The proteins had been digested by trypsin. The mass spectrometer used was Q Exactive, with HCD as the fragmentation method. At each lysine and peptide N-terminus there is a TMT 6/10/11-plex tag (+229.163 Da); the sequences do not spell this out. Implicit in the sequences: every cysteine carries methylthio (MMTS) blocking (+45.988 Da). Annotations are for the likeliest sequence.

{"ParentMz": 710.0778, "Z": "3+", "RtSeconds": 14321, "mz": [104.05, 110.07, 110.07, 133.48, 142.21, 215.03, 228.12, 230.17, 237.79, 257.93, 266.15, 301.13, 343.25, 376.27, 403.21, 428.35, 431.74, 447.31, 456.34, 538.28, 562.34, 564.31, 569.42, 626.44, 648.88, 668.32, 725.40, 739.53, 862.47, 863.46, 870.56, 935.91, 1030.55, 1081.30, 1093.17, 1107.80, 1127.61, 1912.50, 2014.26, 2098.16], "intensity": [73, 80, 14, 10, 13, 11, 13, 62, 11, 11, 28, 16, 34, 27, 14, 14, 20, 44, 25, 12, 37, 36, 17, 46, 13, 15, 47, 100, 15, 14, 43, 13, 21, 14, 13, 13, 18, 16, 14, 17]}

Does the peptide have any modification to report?
Modifications to report: none.

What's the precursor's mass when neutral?
Applying (m/z − 1.00728) × 3 yields 2127.212 Da.

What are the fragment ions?
y1	376.27
y2	447.31
y3	562.34
y4	725.40
y5	862.47
y5(2+)	431.74
y7	1030.55
y8	1127.61
y8(2+)	564.31
b1	343.25
b2	456.34
b3	569.42
b4	626.44
b5	739.53
b6	870.56
a2	428.35
int(PPA)	266.15
int(HY)	301.13
int(PPAH)	403.21
immonium M	104.05
immonium H	110.07
intact tag	230.17

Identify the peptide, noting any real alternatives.
LILGLMMPPAHYDAK - almost certain

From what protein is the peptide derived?
Annexin (ANXA6, G1SNS9), residues 458 to 472.